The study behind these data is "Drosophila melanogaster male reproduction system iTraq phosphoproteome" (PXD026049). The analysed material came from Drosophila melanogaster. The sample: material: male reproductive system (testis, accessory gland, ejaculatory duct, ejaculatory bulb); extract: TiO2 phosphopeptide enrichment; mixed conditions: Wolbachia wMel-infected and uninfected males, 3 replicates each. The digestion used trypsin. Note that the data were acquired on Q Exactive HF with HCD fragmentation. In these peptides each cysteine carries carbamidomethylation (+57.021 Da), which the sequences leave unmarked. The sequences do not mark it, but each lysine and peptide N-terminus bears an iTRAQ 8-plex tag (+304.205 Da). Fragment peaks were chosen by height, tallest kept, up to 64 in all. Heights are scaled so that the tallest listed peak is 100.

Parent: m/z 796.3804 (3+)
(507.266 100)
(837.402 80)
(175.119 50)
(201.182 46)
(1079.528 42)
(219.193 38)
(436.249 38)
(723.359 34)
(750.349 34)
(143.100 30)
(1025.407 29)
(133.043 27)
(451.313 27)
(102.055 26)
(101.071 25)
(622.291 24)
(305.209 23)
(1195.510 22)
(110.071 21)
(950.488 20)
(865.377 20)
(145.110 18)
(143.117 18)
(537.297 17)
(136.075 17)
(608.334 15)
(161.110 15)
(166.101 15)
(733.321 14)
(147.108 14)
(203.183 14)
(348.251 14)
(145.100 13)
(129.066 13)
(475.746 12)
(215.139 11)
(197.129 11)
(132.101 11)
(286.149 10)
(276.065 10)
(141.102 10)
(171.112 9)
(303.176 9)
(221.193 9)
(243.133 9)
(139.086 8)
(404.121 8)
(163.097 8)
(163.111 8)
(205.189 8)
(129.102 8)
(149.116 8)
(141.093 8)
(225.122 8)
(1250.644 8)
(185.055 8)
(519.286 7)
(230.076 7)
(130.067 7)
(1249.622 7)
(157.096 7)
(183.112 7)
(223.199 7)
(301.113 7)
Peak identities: 175.119 [y1+ +R], 303.176 [y2+ +Q], 507.266 [y4+ +GF], 622.291 [y5+ +N[+0.9840]], 750.349 [y6+ +Q], 865.377 [y7+ +D], 1025.407 [y8+ +C], 1195.510 [y10+ +GI], 436.249 [b1+ +M], 537.297 [b2+ +T], 608.334 [b3+ +A], 723.359 [b4+ +D], 837.402 [b5+ +N], 950.488 [b6+ +I], 1079.528 [b7+ +E], 1249.622 [b9+ +IG], 286.149 [y2-NH3+], 733.321 [y6-NH3+], 519.286 [b2-H2O+], 143.117 [internal-IG-CO], 171.112 [internal-IG], 215.139 [internal-IE-CO], 225.122 [internal-IE-H2O], 230.076 [internal-DN], 243.133 [internal-IE], 276.065 [internal-CD], 301.113 [internal-ADN], 404.121 [internal-CDQ], 101.071 [imm(Q)], 102.055 [imm(E)], 133.043 [imm(C(cam))], 305.209 [intact tag]
Top candidate: MTADNIEIGICDQN[+0.9840]GFQR (prob. 99%)
Modified residues: deamidation on N14
Molecular formula: C92[13C]7H159N28[15N]O35S2
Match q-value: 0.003
Protein: Proteasome subunit alpha type-2 (Prosalpha2, P40301)
Neutral mass: 2386.119 Da
Order not fixed by the main ion series: G15-F16